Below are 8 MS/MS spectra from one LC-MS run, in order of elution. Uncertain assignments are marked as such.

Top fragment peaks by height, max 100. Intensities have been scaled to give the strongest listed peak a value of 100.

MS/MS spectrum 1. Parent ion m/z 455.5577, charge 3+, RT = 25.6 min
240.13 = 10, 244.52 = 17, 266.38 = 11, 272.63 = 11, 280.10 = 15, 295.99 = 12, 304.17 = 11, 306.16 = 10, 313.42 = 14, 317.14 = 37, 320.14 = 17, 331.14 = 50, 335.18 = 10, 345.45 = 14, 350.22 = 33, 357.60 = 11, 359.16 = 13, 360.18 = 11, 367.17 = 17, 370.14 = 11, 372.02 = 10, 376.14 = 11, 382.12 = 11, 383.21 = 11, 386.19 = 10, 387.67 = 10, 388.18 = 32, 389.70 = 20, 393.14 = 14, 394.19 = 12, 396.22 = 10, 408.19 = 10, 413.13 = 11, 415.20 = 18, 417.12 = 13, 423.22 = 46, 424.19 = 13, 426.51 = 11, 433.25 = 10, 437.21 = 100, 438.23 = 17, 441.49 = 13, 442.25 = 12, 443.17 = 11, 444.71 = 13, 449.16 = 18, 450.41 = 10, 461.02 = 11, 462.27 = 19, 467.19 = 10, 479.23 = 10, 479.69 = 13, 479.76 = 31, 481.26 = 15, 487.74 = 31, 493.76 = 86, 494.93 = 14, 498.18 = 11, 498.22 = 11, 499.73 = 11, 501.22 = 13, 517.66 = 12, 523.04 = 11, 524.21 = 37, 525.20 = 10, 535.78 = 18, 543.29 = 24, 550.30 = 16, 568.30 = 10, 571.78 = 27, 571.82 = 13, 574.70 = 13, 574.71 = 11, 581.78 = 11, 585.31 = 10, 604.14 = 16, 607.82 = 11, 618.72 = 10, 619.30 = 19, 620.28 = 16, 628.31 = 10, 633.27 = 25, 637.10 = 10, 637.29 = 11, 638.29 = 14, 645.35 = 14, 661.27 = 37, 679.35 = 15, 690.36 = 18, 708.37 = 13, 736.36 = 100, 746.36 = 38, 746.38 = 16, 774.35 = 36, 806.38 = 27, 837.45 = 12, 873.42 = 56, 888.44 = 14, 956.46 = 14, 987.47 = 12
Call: VLHEAEGHIVTC[+57.0215]
Probability: 99%
Next best: n/a
Calculated mass: 1363.6554 Da
Bonds covered: 8 of 11
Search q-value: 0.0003
Taxon: Homo sapiens
Stretches of unproven order: V1-H3, T11-C12
Peak labels: 240.13 (b4^2); 280.10 (y2); 306.16 (y5-H2O^2); 350.22 (b3); 408.19 (y7^2); 437.21 (b8^2); 467.19 (int HEAE); 493.76 (b9^2); 543.29 (b10^2); 550.30 (b5); 679.35 (b6); 708.37 (a7); 736.36 (b7); 873.42 (b8)

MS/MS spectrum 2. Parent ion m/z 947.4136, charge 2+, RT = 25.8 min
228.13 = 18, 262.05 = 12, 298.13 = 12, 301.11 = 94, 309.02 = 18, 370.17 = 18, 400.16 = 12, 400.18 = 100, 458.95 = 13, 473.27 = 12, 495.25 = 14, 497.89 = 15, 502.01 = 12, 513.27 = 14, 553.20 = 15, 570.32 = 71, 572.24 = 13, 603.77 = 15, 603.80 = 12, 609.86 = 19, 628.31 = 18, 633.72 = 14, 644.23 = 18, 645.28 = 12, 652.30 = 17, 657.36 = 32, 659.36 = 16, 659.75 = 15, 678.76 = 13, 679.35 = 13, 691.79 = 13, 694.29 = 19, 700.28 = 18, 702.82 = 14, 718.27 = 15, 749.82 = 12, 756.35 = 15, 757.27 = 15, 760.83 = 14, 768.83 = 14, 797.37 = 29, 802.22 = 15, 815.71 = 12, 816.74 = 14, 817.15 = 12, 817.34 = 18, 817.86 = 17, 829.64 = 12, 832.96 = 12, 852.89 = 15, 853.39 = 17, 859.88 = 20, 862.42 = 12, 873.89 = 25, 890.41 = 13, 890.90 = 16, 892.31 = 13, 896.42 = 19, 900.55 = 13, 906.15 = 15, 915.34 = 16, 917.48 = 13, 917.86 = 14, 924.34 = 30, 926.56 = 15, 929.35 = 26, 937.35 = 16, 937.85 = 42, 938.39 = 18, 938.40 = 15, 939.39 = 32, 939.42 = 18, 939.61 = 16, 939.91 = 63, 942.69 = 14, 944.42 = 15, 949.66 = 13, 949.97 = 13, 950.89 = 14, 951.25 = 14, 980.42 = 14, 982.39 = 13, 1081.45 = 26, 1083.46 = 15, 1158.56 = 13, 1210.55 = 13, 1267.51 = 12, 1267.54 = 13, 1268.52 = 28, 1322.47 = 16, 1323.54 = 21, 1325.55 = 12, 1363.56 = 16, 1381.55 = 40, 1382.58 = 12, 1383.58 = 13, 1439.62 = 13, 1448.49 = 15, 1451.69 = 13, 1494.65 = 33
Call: DGQVINE[+57.0215]TSQHHDDLE
Probability: 55%
Next best: DGQVINETSQH[+57.0215]HDDLE (confidence 5%); DGQVINETSQHH[+57.0215]DDLE (confidence 5%)
The doubt is over which residue is modified.
Peak labels (first sequence): 301.11 (b3); 400.18 (b4); 495.25 (b5-H2O); 513.27 (b5); 797.37 (y13^2); 817.34 (b14^2); 852.89 (y14-NH3^2); 853.39 (y14-NH3^2 iso1); 873.89 (b15^2); 896.42 (b8-H2O); 938.40 (parent-H2O^2); 980.42 (y8); 1081.45 (y9); 1267.51 (y10); 1363.56 (y11-H2O); 1381.55 (y11); 1494.65 (y12)

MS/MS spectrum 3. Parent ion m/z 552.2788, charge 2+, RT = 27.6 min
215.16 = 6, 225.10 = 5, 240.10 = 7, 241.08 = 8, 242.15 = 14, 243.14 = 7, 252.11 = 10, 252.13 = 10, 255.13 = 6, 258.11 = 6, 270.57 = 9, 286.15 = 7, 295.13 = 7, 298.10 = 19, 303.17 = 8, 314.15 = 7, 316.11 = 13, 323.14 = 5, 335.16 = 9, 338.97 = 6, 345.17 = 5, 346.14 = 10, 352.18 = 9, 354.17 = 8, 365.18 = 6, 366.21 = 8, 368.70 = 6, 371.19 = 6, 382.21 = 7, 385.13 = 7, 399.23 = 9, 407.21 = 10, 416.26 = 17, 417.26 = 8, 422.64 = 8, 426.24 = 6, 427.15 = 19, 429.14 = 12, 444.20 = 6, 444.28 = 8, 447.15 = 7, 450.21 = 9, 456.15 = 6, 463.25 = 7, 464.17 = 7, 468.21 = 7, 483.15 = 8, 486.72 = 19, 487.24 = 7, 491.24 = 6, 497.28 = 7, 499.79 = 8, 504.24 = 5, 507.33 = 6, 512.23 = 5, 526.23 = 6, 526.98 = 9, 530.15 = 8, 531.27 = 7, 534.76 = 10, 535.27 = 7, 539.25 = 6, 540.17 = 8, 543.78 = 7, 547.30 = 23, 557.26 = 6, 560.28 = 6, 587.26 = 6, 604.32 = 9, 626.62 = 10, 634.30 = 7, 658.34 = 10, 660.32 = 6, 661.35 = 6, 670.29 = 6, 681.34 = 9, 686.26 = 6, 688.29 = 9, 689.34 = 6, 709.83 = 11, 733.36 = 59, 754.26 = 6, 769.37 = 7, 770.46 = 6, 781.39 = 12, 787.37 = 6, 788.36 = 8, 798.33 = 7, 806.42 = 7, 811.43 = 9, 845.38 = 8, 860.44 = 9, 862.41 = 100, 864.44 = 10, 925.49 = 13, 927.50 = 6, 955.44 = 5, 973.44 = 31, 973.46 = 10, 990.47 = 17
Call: LQEE[+57.0215]MLQR
Probability: 70%
Next best: n/a
Peak labels: 242.15 (b2); 286.15 (y2-NH3); 303.17 (y2); 354.17 (b3-NH3); 371.19 (b3); 399.23 (y3-NH3); 416.26 (y3); 429.14 (int EE[+57.0215]M-H2O); 447.15 (int EE[+57.0215]M); 486.72 (y7-H2O^2); 539.25 (b4-H2O); 547.30 (y4); 557.26 (b4); 670.29 (b5-H2O); 688.29 (b5); 733.36 (y5); 845.38 (y6-NH3); 862.41 (y6); 973.44 (y7-NH3); 990.47 (y7)

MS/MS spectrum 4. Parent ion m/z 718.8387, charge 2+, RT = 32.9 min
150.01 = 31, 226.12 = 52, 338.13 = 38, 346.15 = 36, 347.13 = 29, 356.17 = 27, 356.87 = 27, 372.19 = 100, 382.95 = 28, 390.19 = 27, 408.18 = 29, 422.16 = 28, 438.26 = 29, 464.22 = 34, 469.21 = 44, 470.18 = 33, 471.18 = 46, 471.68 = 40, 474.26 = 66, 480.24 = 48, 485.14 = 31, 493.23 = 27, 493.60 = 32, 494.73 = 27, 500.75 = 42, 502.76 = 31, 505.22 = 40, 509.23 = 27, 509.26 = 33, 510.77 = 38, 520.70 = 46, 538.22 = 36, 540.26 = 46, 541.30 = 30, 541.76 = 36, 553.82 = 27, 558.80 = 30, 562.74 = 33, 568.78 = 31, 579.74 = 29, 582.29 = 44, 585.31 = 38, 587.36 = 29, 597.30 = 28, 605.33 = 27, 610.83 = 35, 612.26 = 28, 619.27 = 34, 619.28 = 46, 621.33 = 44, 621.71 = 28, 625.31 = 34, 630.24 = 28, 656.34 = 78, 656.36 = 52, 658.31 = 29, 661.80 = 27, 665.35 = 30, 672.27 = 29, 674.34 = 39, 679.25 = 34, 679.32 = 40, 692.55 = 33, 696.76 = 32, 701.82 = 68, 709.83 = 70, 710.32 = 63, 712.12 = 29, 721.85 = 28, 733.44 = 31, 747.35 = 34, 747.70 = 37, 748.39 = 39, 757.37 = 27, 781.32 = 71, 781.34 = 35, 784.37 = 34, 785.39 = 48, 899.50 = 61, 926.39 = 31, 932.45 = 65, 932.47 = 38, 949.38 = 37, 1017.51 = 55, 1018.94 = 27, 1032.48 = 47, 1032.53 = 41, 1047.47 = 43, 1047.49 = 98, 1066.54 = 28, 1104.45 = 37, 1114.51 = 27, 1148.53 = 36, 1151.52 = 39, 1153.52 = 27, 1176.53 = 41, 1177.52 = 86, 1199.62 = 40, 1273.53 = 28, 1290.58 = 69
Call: [+57.0215]-RVDIDEFDENK
Probability: 25%
Next best: RVD[+57.0215]IDEFDENK (confidence 25%)
The doubt is over which residue is modified.
Peak labels (first sequence): 372.19 (y3-H2O); 505.22 (y4); 541.30 (b4); 562.74 (y9^2); 612.26 (y10^2); 656.34 (b5); 709.83 (parent-H2O^2); 710.32 (parent-NH3^2); 781.34 (y6); 785.39 (b6); 932.45 (b7); 1047.47 (b8); 1176.53 (b9); 1273.53 (b10-NH3); 1290.58 (b10)

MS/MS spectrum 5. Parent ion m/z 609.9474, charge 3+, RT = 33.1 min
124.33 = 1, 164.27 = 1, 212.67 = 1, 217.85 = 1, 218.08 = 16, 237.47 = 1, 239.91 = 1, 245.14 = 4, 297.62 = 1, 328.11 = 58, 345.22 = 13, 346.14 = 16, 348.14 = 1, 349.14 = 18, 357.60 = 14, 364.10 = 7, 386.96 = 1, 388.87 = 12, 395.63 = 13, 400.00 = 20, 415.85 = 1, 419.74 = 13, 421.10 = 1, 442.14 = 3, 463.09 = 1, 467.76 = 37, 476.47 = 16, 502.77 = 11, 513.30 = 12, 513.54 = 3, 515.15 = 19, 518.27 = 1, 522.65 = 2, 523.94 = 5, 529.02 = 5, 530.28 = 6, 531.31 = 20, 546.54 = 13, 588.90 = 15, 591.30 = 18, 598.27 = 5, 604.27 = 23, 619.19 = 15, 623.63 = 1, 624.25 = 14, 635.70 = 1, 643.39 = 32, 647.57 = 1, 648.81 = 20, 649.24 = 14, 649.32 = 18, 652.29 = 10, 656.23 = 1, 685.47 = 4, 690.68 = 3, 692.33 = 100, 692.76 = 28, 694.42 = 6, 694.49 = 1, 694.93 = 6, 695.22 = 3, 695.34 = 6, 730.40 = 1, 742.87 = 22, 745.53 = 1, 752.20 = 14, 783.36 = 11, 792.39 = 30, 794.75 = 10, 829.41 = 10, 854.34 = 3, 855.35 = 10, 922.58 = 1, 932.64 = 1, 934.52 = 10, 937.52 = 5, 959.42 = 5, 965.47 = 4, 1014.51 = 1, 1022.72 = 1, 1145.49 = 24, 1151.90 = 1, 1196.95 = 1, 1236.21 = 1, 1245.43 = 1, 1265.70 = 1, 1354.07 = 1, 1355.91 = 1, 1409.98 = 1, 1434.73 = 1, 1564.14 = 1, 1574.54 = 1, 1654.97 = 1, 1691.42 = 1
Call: DETVSDC[+57.0215]SPH[+57.0215]IANIGR
Probability: 40%
Next best: n/a
Peak labels: 328.11 (b3-H2O); 345.22 (y3); 467.76 (y8^2); 502.77 (y9-NH3^2); 591.30 (y10^2); 604.27 (parent-NH3^3); 643.39 (y6); 648.81 (y11^2); 692.33 (y12^2); 792.39 (y14^2); 934.52 (y8)

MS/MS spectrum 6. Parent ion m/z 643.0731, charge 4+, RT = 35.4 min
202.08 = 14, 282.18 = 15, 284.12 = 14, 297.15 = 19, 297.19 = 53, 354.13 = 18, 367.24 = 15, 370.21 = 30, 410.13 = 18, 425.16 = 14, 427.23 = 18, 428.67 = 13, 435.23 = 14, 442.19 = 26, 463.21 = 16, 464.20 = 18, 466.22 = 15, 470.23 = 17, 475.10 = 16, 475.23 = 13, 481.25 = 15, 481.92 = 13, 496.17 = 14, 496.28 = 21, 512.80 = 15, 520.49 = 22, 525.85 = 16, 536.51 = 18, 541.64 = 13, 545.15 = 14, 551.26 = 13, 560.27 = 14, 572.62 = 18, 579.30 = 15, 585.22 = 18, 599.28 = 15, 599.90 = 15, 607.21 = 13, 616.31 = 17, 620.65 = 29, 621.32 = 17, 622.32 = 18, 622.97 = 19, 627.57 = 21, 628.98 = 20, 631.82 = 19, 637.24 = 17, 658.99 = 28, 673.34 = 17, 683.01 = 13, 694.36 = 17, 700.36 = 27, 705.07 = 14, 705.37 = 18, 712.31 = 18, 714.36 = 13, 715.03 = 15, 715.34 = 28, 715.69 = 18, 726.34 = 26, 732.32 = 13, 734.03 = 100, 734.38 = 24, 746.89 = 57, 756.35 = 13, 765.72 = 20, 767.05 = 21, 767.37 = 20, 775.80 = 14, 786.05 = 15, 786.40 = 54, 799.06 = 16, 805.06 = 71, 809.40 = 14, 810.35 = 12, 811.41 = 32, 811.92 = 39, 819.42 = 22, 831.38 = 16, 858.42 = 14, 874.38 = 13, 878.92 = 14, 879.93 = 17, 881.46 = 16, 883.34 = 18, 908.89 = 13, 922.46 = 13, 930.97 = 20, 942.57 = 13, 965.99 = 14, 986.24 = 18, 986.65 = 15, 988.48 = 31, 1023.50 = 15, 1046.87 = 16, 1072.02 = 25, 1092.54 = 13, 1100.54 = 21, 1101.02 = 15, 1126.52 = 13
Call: [+57.0215]-VGGVGPADTHEPLRPEAEPGELER
Probability: 65%
Next best: n/a
Peak labels: 367.24 (int PLR); 370.21 (b4); 427.23 (b5); 481.92 (b14^3); 620.65 (y16^3); 658.99 (y17^3); 700.36 (y6); 734.03 (y20^3); 746.89 (y13^2); 767.05 (y21^3); 786.05 (y22^3); 799.06 (b23^3); 805.06 (y23^3); 811.41 (y14^2); 811.92 (y14^2 iso1); 879.93 (y15^2); 1023.50 (y18^2); 1072.02 (y19^2); 1100.54 (y20^2); 1126.52 (y10)

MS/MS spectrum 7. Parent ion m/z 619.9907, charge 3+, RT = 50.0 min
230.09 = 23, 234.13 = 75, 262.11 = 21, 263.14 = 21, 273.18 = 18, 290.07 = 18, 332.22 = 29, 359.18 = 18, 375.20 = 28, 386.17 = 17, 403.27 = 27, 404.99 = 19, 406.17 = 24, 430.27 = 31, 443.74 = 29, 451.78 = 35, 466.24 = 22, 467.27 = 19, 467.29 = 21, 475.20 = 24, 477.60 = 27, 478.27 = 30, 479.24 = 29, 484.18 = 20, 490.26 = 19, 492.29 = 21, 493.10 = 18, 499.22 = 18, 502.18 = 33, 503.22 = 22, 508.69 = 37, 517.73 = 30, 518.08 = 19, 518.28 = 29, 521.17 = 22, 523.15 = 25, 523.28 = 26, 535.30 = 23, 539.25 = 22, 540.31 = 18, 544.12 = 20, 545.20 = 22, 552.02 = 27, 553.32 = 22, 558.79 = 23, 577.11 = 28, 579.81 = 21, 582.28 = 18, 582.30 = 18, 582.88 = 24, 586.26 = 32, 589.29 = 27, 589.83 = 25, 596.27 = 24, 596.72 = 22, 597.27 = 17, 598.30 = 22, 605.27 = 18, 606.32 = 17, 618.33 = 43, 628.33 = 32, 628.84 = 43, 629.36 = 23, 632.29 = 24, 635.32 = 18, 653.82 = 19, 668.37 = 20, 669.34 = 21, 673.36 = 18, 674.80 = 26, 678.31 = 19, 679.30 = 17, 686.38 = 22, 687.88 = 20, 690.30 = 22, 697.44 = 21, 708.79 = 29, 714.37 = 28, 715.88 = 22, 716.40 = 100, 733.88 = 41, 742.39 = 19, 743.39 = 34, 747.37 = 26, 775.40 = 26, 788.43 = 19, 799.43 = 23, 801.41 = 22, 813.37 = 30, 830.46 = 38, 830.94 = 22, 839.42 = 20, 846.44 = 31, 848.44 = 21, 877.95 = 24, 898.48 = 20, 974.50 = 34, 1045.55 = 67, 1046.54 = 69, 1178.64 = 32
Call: NFINNPLAQADWAAK[+57.0215]K
Probability: 55%
Next best: NFINNPLAQAD[+57.0215]WAAKK (confidence 10%); NFINNPLAQADWAAKK[+57.0215] (confidence 5%)
The doubt is over which residue is modified.
Peak labels (first sequence): 234.13 (a2); 262.11 (b2); 375.20 (b3); 403.27 (y3); 479.24 (y8-NH3^2); 523.28 (y9^2); 579.81 (y10^2); 586.26 (b5-NH3); 733.88 (y13-NH3^2); 742.39 (y13^2); 775.40 (y6); 846.44 (y7); 974.50 (y8); 1045.55 (y9)

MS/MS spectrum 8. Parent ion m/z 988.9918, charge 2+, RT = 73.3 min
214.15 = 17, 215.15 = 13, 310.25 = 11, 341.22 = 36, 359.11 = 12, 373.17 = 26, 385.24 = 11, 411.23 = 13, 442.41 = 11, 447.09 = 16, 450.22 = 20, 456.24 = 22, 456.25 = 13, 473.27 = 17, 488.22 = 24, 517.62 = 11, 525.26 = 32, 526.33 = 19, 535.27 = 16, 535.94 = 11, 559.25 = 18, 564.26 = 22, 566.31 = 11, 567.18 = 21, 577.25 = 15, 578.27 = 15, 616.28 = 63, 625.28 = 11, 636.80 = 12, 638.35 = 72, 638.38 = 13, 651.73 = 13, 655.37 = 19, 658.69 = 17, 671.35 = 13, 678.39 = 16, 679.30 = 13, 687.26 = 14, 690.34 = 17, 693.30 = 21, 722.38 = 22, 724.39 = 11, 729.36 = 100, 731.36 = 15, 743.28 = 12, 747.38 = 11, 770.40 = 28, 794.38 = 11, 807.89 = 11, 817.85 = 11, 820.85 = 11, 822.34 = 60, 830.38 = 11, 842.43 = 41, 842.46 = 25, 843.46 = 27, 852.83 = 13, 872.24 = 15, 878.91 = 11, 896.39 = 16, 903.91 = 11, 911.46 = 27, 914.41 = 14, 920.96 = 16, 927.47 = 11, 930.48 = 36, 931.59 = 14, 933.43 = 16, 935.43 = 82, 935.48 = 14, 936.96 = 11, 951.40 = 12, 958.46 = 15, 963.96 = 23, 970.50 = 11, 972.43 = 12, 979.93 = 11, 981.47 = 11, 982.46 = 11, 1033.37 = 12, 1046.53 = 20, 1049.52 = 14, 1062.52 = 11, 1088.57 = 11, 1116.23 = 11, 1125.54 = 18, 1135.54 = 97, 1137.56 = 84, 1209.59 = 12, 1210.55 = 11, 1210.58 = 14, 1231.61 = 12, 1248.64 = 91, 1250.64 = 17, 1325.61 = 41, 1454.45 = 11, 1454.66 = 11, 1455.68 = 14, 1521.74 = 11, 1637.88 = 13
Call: [+57.0215]-AIVDC[+57.0215]IISIIEENSESK
Probability: 75%
Next best: n/a
Peak labels: 214.15 (a2); 341.22 (b3); 450.22 (y4); 456.24 (b4); 564.26 (y5); 616.28 (b5); 693.30 (y6); 729.36 (b6); 822.34 (y7); 842.43 (b7); 911.46 (b8-H2O); 935.43 (y8); 1135.54 (y10); 1231.61 (y11-NH3); 1248.64 (y11); 1521.74 (y13)

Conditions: organism=Homo sapiens. FreeStyle 293-F lysates; anti-FLAG (or streptavidin) enrichment on AssayMap Bravo; reduction, alkylation, trypsin/Lys-C digest; nanoElute C18 80 min gradient on timsTOF Pro, DDA-PASEF and DIA-PASEF; Mascot search and Skyline quantification. Digestion enzyme: trypsin.